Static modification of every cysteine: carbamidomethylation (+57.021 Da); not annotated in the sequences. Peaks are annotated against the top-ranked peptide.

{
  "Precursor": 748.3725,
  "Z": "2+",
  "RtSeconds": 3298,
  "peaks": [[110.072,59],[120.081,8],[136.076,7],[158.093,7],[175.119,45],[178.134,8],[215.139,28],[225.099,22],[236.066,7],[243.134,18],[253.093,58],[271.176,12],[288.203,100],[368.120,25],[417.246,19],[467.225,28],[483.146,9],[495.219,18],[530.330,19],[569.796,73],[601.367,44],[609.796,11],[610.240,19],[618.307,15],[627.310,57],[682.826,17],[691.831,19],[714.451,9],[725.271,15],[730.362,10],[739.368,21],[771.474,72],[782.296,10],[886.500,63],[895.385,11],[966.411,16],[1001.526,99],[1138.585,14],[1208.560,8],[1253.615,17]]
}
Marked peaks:
175.12,y1
288.20,y2
417.25,y3
530.33,y4
601.37,y5
714.45,y6
771.47,y7
886.50,y8
1001.53,y9
1138.59,y10
569.80,y10^2
1253.62,y11
627.31,y11^2
691.83,y12^2
243.13,b2
495.22,b4
725.27,b6
782.30,b7
895.39,b8
966.41,b9
158.09,y1-NH3
271.18,y2-NH3
618.31,y11-H2O^2
682.83,y12-H2O^2
215.14,a2
467.23,a4
739.37,prec-H2O^2
225.10,internal-DH-CO
253.09,internal-DH
368.12,internal-DHD
483.15,internal-DHDD
110.07,H immonium
Hits:
1) LEDHDDGLALEIR, secure
Modifications: none
Molecular formula: C63H102N18O24
Theoretical neutral mass: 1494.7314 Da
Bonds covered: 12 of 12
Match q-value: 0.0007
Observed mass: 1494.730 Da
Stretches of unproven order: none

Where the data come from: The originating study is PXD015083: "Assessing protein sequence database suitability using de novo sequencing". Protease used: trypsin. Fragmented using HCD.